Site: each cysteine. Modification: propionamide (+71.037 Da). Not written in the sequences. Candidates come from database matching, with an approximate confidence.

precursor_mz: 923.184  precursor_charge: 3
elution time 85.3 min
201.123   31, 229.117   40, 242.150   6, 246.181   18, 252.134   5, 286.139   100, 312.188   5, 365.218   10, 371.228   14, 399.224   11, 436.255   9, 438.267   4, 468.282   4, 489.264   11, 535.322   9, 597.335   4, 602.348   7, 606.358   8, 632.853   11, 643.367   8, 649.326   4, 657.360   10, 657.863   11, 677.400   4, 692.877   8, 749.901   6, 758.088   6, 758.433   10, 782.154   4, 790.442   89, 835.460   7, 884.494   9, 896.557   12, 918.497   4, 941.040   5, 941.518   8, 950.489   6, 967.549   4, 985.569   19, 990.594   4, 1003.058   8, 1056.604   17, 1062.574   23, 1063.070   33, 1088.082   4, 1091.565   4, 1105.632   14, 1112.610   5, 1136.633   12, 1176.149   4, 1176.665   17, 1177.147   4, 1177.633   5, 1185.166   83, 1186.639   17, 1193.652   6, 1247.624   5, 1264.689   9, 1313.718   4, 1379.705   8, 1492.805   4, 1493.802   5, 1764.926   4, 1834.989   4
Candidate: DLGLPPGIAVAASLIDAHAGGLGVIGADVK
Confidence in the match: 99%
Bonds covered: 17 of 29; Protein: FGGY carbohydrate kinase domain-containing protein (FGGY, A0AAA9TQQ4); Protein positions: 244-273; Taxon: Bos taurus; Neutral mass: 2766.530 Da; Residues the ladder does not order: D1-L2, P6-I8, A11-L14, G20-L22, G23-V24, G26-D28, V29-K30
Assignments: 246.181 (y2), 489.264 (y5), 602.348 (y6), 758.433 (y8), 985.569 (y11), 1056.604 (y12), 1193.652 (y13), 597.335 (y13 2+), 1264.689 (y14), 632.853 (y14 2+), 1379.705 (y15), 1492.805 (y16), 1834.989 (y20), 967.549 (y21 2+), 1003.058 (y22 2+), 1136.633 (y25 2+), 1185.166 (y26 2+), 229.117 (b2), 286.139 (b3), 399.224 (b4), 1176.149 (y26-H2O 2+), 1176.665 (y26-NH3 2+), 201.123 (a2), 371.228 (a4), 242.150 (internal-GIA), 252.134 (internal-PPG), 365.218 (internal-GLPP), 436.255 (internal-PPGIA), 438.267 (internal-PGIAV), 535.322 (internal-PPGIAV), 1493.802 (y16 iso1)

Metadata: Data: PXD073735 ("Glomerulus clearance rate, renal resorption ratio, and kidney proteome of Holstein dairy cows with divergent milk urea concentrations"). Organism of origin: Bos taurus. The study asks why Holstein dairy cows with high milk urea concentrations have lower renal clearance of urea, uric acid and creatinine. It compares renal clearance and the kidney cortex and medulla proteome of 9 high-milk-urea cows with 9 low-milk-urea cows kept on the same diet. Sample details: strain: German Holstein; material: kidney cortex and medulla; medium: total mixed ration, 15% crude protein. Digested with trypsin. Instrument = Q Exactive HF.